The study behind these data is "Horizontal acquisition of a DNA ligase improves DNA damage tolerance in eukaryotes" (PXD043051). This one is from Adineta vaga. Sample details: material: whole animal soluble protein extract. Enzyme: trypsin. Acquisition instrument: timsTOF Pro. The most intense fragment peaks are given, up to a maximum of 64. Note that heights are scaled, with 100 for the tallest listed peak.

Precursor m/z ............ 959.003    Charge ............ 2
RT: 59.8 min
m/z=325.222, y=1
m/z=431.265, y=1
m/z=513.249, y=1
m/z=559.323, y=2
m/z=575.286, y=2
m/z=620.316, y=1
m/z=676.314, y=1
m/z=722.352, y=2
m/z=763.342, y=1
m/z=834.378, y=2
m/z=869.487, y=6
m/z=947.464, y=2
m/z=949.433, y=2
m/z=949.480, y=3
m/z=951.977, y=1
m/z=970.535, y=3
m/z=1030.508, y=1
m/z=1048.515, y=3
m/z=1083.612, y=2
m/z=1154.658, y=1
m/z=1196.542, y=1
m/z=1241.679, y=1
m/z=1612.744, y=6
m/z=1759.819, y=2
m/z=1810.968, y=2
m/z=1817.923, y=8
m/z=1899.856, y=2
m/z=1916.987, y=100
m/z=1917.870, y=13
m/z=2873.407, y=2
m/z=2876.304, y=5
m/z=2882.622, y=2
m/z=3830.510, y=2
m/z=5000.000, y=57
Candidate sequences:
1. VPGVC[+57.0215]YSALTPNVQGINK, probability 99%
Elemental formula: C84H137N23O26S; Calculated monoisotopic mass: 1915.9826 Da; Bonds covered: 9 of 17; Order not fixed by the main ion series: P2-C5, P11-V13, G15-K18
What each peak is: prec = 1916.987, y17 = 1817.923, y8 = 869.487, b10 = 1048.515, y9 = 970.535, y5 = 559.323, b9 = 947.464, y10 = 1083.612, b8 = 834.378, y12 = 1241.679, y11 = 1154.658, y4 = 431.265, b6 = 676.314, b5 = 513.249, b10-H2O = 1030.508, b7 = 763.342